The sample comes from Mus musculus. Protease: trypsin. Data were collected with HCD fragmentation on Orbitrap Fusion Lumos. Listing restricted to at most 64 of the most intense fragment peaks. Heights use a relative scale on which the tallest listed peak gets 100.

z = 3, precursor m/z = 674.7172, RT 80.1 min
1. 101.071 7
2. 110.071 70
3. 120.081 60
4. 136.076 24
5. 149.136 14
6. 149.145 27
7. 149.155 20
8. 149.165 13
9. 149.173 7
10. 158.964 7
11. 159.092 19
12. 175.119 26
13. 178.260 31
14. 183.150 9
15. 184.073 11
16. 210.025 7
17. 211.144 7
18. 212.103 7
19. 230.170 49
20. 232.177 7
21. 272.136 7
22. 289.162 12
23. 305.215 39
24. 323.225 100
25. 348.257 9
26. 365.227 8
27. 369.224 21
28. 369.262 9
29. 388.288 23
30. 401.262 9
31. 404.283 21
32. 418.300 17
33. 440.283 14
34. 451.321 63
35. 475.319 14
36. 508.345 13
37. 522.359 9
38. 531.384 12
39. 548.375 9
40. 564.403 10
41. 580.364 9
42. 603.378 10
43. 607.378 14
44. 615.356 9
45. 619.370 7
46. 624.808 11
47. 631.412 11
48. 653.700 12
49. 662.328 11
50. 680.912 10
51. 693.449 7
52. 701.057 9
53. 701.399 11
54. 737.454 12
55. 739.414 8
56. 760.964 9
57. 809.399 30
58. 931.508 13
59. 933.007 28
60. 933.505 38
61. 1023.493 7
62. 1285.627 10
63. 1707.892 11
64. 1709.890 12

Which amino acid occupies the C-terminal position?
The residue is arginine (R).

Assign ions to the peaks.
imm F at 120.081 | whole tag at 305.215 | y6 at 809.399 | y1 at 175.119 | imm Y at 136.076 | b5^2 at 607.378 | b7^2 at 737.454 | y2 at 289.162 | y5 at 662.328 | y10 at 1285.627 | b6^2 at 680.912 | b1^2 at 369.262 | y2-NH3 at 272.136 | y8 at 1023.493

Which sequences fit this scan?
* [+304.2071]-K[+304.2071]YVVDFLMENR - near certain

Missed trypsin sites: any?
After K1; 1 in total.

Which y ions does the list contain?
y1, y2, y5, y6, y8 and y10.

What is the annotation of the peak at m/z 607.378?
At m/z 607.378 the ion is b5^2, which denotes the first 5 residues (KYVVD), charge 2+.

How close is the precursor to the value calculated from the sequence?
Expected m/z 674.7161; deviation +1.6 ppm.